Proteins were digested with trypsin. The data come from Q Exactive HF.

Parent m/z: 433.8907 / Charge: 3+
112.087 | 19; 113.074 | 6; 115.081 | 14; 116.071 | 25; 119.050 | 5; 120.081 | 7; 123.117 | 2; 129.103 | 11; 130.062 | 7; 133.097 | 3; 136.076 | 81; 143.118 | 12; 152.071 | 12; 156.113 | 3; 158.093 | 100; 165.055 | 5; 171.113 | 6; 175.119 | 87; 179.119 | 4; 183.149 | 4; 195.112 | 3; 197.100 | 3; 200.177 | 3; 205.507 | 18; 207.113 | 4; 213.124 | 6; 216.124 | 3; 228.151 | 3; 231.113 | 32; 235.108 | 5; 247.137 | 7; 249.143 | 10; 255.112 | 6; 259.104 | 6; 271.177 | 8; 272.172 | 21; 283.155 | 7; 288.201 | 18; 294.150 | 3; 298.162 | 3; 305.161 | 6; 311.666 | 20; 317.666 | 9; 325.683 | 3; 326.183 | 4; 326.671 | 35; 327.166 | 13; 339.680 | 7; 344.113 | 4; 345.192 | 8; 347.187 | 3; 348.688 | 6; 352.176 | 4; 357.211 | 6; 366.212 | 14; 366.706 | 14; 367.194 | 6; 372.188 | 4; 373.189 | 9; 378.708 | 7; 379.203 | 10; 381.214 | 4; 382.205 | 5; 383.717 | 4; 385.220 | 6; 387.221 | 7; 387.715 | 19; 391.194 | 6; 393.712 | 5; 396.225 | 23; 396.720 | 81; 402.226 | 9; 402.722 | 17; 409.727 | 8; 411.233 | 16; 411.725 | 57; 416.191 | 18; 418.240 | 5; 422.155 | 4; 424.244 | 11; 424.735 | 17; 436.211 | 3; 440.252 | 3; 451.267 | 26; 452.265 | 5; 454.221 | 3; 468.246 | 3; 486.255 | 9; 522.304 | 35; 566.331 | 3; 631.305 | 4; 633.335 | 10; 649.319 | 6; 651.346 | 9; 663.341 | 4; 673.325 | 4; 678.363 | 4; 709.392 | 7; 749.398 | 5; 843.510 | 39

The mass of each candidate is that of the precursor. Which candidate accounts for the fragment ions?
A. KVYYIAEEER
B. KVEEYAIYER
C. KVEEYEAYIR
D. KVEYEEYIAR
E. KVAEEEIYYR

Choose C, KVEEYEAYIR. Ion types: b and y; matched: 1 for A, 6 for B, 8 for C, 6 for D and 2 for E.

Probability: 99%
Labelled peaks: 112.09: imm. R-17; 136.08: imm. Y; 158.09: y1-17; 175.12: y1; 200.18: a2; 271.18: y2-17; 288.20: y2; 317.67: y5-17^2+; 357.21: b3; 391.19: y9^3+; 422.16: internal EEY; 451.27: y3; 468.25: b4-18; 486.26: b4; 522.30: y4; 631.31: b5-18; 633.34: y5-18; 649.32: b5; 651.35: y5